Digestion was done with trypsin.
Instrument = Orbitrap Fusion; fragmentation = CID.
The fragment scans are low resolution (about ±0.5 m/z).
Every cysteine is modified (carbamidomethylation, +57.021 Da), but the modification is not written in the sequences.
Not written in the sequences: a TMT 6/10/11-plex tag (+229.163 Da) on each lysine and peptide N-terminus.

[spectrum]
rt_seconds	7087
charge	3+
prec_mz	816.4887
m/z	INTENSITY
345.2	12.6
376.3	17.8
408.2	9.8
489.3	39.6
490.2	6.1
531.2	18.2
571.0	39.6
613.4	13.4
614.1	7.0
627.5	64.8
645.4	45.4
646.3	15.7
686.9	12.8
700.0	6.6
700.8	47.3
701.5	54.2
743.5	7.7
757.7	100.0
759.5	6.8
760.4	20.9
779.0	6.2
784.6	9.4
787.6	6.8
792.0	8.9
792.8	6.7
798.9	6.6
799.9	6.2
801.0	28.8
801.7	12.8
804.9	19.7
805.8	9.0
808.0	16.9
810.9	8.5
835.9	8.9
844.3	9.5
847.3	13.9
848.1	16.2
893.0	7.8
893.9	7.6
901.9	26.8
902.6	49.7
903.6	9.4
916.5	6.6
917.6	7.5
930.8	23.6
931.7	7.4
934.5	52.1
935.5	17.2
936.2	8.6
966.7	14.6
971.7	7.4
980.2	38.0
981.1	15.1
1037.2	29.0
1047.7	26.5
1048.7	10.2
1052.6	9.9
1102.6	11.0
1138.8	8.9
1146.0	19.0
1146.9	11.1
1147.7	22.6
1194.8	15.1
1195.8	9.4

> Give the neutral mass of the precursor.
First m/z − 1.00728, then × 3: 2446.444 Da.

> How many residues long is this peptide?
Peptide length = 16 residues.

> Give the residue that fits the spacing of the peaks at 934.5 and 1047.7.
The separation is 113.2, consistent with leucine or isoleucine (L/I) at residue mass 113.1.

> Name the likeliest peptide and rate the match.
DLKPNNLFISSDGVLK, probability 0.99

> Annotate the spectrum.
mz,ion
376.3,y1
489.3,y2
645.4,y4
760.4,y5
934.5,y7
1047.7,y8
1194.8,y9
345.2,b1
408.2,b3²⁺
571.0,b6²⁺
700.8,b8²⁺
757.7,b9²⁺
801.0,b10²⁺
901.9,b12²⁺
930.8,b13²⁺
980.2,b14²⁺
743.5,y5-NH3
916.5,y7-H2O
917.6,y7-NH3
759.5,y12-H2O²⁺
792.0,b10-H2O²⁺
893.0,b12-H2O²⁺
787.6,a3
627.5,b7²⁺ or y4-H2O
490.2,y2 iso1
646.3,y4 iso1
935.5,y7 iso1
1048.7,y8 iso1
1195.8,y9 iso1

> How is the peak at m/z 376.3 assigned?
The peak at m/z 376.3 is assigned to y1, which represents the last residue (K), charge 1+.

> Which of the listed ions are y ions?
y1, y2, y4, y5, y7, y8 and y9.

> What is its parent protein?
[RNA-polymerase]-subunit kinase (PAPYR_748, A0ABQ8UUD1), residues 126 to 141.

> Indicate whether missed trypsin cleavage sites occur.
There are none.